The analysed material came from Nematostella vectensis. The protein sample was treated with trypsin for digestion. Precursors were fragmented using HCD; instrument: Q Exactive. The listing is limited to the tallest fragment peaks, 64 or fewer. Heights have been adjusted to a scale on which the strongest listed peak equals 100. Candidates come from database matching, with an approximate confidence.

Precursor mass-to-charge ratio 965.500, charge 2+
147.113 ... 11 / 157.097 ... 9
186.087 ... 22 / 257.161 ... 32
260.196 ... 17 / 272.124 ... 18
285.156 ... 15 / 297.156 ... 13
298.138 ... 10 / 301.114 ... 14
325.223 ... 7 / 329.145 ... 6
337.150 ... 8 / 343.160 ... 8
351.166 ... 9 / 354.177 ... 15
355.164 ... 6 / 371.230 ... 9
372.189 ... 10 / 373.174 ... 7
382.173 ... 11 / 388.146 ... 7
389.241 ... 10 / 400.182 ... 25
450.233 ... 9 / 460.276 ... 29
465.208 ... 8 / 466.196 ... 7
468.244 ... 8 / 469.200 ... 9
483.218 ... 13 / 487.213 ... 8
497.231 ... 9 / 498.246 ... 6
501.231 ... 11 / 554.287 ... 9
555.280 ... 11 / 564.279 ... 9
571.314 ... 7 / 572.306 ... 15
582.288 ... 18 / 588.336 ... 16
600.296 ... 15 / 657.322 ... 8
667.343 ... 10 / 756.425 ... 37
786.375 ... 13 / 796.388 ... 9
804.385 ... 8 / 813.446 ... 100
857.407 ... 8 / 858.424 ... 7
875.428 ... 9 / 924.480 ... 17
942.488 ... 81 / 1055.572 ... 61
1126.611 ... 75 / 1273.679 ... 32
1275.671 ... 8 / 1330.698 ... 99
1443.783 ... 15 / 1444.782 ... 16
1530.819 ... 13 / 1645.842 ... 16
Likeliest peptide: GAGVDSLGFAIEGPAQAEIK, 99%
Share of listed intensity explained: 84%
From protein: Calponin-homology (CH) domain-containing protein (NEMVEDRAFT_v1g239614, A7RNL3)
Taxon: Nematostella vectensis
Order not shown by the fragments: G1-G3, P14-A15
Assignments: 147.113 (y1); 157.097 (int. GV); 186.087 (b3); 257.161 (a4); 260.196 (y2); 272.124 (int. GVD); 285.156 (b4); 297.156 (int. PAQ); 329.145 (int. QAE); 343.160 (int. AGVD); 354.177 (int. GPAQ); 355.164 (int. EGPA); 371.230 (y3-H2O); 372.189 (a5); 373.174 (int. DSLG); 382.173 (b5-H2O); 389.241 (y3); 400.182 (b5); 460.276 (y4); 469.200 (b6-H2O); 487.213 (b6); 571.314 (y5-NH3); 572.306 (a7); 582.288 (b7-H2O); 588.336 (y5); 600.296 (b7); 657.322 (b8); 756.425 (y7); 786.375 (b9-H2O); 804.385 (b9); 813.446 (y8); 857.407 (b10-H2O); 875.428 (b10); 924.480 (y9-H2O); 942.488 (y9); 1055.572 (y10); 1126.611 (y11); 1273.679 (y12); 1330.698 (y13); 1443.783 (y14); 1444.782 (y14 M+1); 1530.819 (y15); 1645.842 (y16)